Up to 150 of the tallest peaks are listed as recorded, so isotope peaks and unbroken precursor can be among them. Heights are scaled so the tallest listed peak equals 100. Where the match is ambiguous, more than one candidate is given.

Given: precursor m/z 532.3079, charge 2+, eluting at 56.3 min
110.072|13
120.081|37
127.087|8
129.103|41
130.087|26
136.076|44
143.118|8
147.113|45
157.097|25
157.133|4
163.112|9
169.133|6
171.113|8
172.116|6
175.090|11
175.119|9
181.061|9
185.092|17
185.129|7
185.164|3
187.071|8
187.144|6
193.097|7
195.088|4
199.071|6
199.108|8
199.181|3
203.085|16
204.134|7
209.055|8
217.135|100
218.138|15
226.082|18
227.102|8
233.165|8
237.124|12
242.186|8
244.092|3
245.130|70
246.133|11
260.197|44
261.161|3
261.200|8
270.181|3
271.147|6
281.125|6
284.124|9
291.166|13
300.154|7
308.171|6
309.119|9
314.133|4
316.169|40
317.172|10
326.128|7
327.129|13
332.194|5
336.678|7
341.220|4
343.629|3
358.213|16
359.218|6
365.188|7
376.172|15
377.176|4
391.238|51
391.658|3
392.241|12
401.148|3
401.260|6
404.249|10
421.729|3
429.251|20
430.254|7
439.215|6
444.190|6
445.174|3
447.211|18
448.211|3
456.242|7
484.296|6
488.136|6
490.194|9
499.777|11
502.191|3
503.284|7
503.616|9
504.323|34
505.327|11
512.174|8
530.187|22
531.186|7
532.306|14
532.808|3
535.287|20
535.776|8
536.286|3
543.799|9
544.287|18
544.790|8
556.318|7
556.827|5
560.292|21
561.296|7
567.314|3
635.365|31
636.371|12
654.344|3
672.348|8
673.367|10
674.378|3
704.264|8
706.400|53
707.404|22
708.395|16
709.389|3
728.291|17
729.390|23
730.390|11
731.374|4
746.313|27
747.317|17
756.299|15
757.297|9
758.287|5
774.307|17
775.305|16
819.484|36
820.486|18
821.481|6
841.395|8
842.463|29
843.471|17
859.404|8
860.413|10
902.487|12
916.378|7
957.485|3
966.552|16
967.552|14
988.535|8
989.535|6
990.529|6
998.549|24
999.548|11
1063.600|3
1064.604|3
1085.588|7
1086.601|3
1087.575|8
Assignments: 120.081 [imm F], 129.103 [y1-18], 130.087 [y1-17], 147.113 [y1], 217.135 [a2], 218.138 [a2 13C], 242.186 [y2-18], 245.130 [b2], 246.133 [b2 13C], 260.197 [y2], 261.200 [y2 13C], 316.169 [int LAM], 317.172 [int LAM 13C], 358.213 [b3], 359.218 [b3 13C], 376.172 [int MIM], 377.176 [int MIM 13C], 391.238 [y3], 392.241 [y3 13C], 429.251 [b4], 430.254 [b4 13C], 447.211 [int AMIM], 448.211 [int AMIM 13C], 504.323 [y4], 505.327 [y4 13C], 532.306 [parent^2], 532.808 [parent^2 13C], 560.292 [b5], 561.296 [b5 13C], 635.365 [y5], 636.371 [y5 13C], 706.400 [y6], 707.404 [y6 13C], 819.484 [y7], 820.486 [y7 13C], 966.552 [y8], 967.552 [y8 13C], 1063.600 [parent], 1064.604 [parent 13C]
Hits:
  PFLAMIMLK (very high, 99%)
Mods: none; Molecular formula: C51H86N10O10S2; Calculated mass: 1062.5970 Da; Protein match: FAS-associated factor 2 (FAF2, Q96CS3); Position in protein: 231-239; Neutral mass: 1062.601 Da; Order not fixed by the main ion series: none

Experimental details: The sample is from Homo sapiens. Fragmentation was carried out by HCD.